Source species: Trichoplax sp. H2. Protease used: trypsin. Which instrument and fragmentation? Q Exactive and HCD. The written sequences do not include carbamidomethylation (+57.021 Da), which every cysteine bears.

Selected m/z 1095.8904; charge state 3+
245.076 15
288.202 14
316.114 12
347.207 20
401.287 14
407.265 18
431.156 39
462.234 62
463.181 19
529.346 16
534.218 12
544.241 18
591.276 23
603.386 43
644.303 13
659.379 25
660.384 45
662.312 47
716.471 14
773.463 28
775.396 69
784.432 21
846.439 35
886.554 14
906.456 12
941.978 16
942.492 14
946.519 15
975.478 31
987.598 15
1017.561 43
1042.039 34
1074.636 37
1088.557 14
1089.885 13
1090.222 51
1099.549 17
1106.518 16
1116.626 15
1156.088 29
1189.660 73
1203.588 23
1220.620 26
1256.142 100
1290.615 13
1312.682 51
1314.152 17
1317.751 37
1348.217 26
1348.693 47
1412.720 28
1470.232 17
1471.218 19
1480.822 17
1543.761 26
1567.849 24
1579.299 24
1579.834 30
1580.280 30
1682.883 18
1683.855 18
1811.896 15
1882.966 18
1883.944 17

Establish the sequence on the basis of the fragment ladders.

The 3+ precursor at m/z 1095.8904 corresponds to a neutral mass of 3284.649 Da.

y series, C-terminal residue first, counted from water plus a proton (19.018):
y2 288.202: +269.184 = a gap, perhaps L/I + R
y3 401.287: +113.085 = L/I
y4 529.346: +128.059 = Q
y5 660.384: +131.038 = M
y6 773.463: +113.079 = L/I
y7 886.554: +113.091 = L/I
y8 987.598: +101.044 = T
y9 1074.636: +87.038 = S
y10 1189.660: +115.024 = D
y11 1317.751: +128.091 = K
y12 1480.822: +163.071 = Y
y13 1567.849: +87.027 = S
y14 1682.883: +115.034 = D
y16 1882.966: +200.083 = a gap, perhaps A + E
Gap between the last y ion and the whole peptide (MH+): 1402.69 = a gap, left open

Start at 1.007 (a proton) and follow the b series from the N-terminus:
b? 347.207: +346.200 = a gap, left open
b? 462.234: +115.027 = D
b? 591.276: +129.042 = E
b? 662.312: +71.036 = A
b? 775.396: +113.084 = L/I
b? 846.439: +71.043 = A
b? 975.478: +129.039 = E
b? 1088.557: +113.079 = L/I
b? 1203.588: +115.031 = D
b? 1290.615: +87.027 = S

Given the precursor mass, the b ion at 1290.615 and the y ion at 1882.966 break bonds that are 113.08 apart: L/I

From these steps alone: <gap 346.200>DEALAELDSL<gap 200.083>DSYKDSTLLMQL<gap 269.184>. Leu and Ile weigh the same, so both are written L.

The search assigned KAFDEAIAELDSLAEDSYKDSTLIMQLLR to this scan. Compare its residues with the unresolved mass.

- KAF: calculated 346.200, observed 346.200
- AE: calculated 200.080, observed 200.083
- LR: calculated 269.185, observed 269.184
The whole peptide comes to 3284.649 Da, against 3284.649 measured.

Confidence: very high, 99%
Explained peaks:
* 288.202 = y2+
* 316.114 = internal DEA
* 347.207 = b3+
* 401.287 = y3+
* 462.234 = b4+
* 463.181 = internal AFDE
* 529.346 = y4+
* 591.276 = b5+
* 644.303 = b6-H2O+
* 659.379 = y11++
* 660.384 = y5+
* 662.312 = b6+
* 773.463 = y6+
* 775.396 = b7+
* 784.432 = y13++
* 846.439 = b8+
* 886.554 = y7+
* 906.456 = y15++
* 941.978 = y16++
* 975.478 = b9+
* 987.598 = y8+
* 1042.039 = y18++
* 1074.636 = y9+
* 1088.557 = b10+
* 1089.885 = prec-H2O+++
* 1090.222 = prec-NH3+++
* 1099.549 = y19++
* 1106.518 = b20++
* 1156.088 = y20++
* 1189.660 = y10+
* 1203.588 = b11+
* 1220.620 = y21++
* 1256.142 = y22++
* 1290.615 = b12+
* 1312.682 = y23++
* 1317.751 = y11+
* 1348.217 = y24++
* 1412.720 = y25++
* 1470.232 = y26++
* 1480.822 = y12+
* 1543.761 = y27++
* 1567.849 = y13+
* 1579.299 = y28++
* 1682.883 = y14+
* 1811.896 = y15+
* 1882.966 = y16+
Probably mixed in: DEWLQETVDVEKYFEEQVADDLPVFIK [z=3] - b2+ 245.076, y3+ 407.265, b3+ 431.156, b4+ 544.241, y5+ 603.386, y6+ 716.471, y8+ 946.519, y9+ 1017.561, y10+ 1116.626